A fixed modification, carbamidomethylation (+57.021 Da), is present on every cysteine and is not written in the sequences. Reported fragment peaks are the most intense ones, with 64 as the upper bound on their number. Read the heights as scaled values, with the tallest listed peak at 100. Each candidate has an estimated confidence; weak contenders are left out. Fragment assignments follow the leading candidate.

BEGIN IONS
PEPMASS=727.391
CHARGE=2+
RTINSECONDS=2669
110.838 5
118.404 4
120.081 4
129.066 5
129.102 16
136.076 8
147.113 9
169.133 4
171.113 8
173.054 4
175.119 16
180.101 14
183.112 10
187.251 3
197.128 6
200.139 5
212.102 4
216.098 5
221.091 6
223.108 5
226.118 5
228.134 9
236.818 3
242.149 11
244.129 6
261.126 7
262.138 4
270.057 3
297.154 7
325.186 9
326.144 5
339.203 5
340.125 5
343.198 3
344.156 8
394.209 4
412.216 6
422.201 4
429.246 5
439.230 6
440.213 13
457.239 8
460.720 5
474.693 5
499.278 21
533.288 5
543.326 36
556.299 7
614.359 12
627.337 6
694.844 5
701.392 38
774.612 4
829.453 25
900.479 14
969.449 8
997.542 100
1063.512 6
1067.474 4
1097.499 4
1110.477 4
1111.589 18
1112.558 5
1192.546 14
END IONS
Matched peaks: y1 +R = 175.119 | y5 = 543.326 | y6 +A = 614.359 | y7 +S = 701.392 | y8 +Q = 829.453 | y9 +A = 900.479 | y10 +P = 997.542 | y10^2 = 499.278 | y11 +N = 1111.589 | y11^2 = 556.299 | b2 +IG = 171.113 | b3 +A = 242.149 | b4 +T = 343.198 | b5 +N = 457.239 | y4-NH3 = 429.246 | b4-H2O = 325.186 | b5-H2O = 439.230 | b5-NH3 = 440.213 | internal GA = 129.066 | internal NP = 212.102 | internal TN = 216.098 | internal APG = 226.118 | internal PAQ = 297.154 | internal GATN = 344.156
First choice: IGATNPAQSAPGTIR (99%)
Modified residues: none
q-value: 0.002
Termini: one end was not made by the enzyme

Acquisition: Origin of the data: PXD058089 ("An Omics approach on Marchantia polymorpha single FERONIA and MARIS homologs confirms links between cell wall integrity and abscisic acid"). Origin (species): Marchantia polymorpha. Sample details: run type: fraction series; material: thallus with rhizoids; pooled conditions: Tak-1, Tak-2, Mpfer-1, Mpmri-1; extract: strong cation exchange fractionation; fraction: SCX fraction 5. The peptides result from digestion with trypsin. Fragmentation by HCD; spectra measured on Q Exactive Plus.